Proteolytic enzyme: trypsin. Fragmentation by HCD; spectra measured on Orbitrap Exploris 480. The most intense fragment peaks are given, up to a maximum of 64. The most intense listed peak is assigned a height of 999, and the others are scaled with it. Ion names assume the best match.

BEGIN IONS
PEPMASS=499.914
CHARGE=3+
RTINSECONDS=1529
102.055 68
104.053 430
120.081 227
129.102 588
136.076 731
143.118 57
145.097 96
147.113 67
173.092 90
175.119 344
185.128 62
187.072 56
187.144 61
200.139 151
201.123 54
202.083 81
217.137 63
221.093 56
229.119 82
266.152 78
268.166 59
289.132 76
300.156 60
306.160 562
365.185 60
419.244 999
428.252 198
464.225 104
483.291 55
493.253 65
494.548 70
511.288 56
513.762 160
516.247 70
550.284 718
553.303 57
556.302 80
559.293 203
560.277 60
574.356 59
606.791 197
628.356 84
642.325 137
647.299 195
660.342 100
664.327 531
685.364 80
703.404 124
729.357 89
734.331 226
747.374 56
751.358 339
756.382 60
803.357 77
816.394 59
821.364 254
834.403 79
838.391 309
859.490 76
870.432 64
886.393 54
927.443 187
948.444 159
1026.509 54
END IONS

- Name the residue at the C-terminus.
  Arginine (R).

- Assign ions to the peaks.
  y1 +R	175.119
y2 +M	306.160
y3 +L	419.244
y4 +M	550.284
y5 +N	664.327
y6 +S	751.358
y7 +S	838.391
b2 +AK	200.139
b4 +ID	428.252
b5 +M	559.293
b6 +T	660.342
b7 +S	747.374
b8 +S	834.403
b9 +N	948.444
y2-NH3	289.132
y5-NH3	647.299
y6-NH3	734.331
y7-NH3	821.364
b6-H2O	642.325
b7-H2O	729.357
b7-H2O 2+	365.185
b8-H2O	816.394
ID-CO internal	201.123
SN internal	202.083
ID internal	229.119
Imm-M	104.053

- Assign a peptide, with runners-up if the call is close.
  #1 AKIDMTSSNMLMR | near certain, 98%

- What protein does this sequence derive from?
  Glutamine--tRNA ligase (Celly_1323, F0RHA9, Cellulophaga lytica), residues 174 to 186.

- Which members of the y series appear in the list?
  y1, y2, y3, y4, y5, y6 and y7.

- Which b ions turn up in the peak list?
  b2, b4, b5, b6, b7, b8 and b9.